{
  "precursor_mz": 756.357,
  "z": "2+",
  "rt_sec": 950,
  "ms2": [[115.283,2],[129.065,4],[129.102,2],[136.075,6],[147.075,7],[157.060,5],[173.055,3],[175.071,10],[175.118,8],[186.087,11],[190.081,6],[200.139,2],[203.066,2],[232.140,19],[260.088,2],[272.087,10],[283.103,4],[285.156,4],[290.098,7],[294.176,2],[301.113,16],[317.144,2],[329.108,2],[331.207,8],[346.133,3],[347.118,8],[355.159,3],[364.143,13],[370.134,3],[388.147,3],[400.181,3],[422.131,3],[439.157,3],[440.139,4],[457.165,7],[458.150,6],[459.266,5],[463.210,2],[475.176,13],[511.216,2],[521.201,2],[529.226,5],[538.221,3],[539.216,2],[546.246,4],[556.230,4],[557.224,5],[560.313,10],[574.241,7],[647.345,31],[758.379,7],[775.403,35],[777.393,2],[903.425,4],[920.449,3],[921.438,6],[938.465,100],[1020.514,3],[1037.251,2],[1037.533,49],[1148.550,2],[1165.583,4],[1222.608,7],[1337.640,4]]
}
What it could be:
1) SSDGQVYQSTQVGR (0.99)
Modified residues: none
Formula: C61H98N20O25
Theoretical neutral mass: 1510.7012 Da
Share of listed intensity explained: 84%
Backbone bonds with an ion: 12 of 13
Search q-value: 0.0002
Residues whose order the peaks leave open: none
Identified fragments:
m/z 938.47: y8
m/z 1037.53: y9
m/z 775.40: y7
m/z 647.35: y6
m/z 232.14: y2
m/z 301.11: DGQ internal
m/z 475.18: b5
m/z 186.09: GQ internal
m/z 560.31: y5
m/z 175.07: b2
m/z 272.09: b3-H2O
m/z 331.21: y3
m/z 347.12: b4
m/z 175.12: y1
m/z 574.24: b6
m/z 758.38: y7-NH3
m/z 457.17: b5-H2O
m/z 147.08: a2
m/z 290.10: b3
m/z 1222.61: y11
m/z 921.44: y8-NH3
m/z 136.08: imm Y
m/z 458.15: b5-NH3
m/z 157.06: b2-H2O
m/z 557.22: b6-NH3
m/z 459.27: y4
m/z 1337.64: y12
m/z 546.25: a6
m/z 1165.58: y10
m/z 556.23: b6-H2O
m/z 285.16: GQV internal
m/z 173.06: DG internal
m/z 400.18: DGQV internal
m/z 920.45: y8-H2O
m/z 388.15: SDGQ internal
m/z 1020.51: y9-NH3
m/z 329.11: b4-H2O
m/z 260.09: SDG internal
m/z 203.07: SD internal
m/z 317.14: QST internal

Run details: Ex vivo fecal microbiota cultured with drugs; proteins trypsin-digested; label-free nanoLC-MS/MS on C18 tip column, 1 h gradient, Orbitrap Exploris 480, DDA top-15 HCD. Sample details: organism: human gut metagenome; material: feces (ex vivo cultured gut microbiota). The peptides result from digestion with trypsin. MS/MS on Orbitrap Exploris 480, fragmentation by HCD.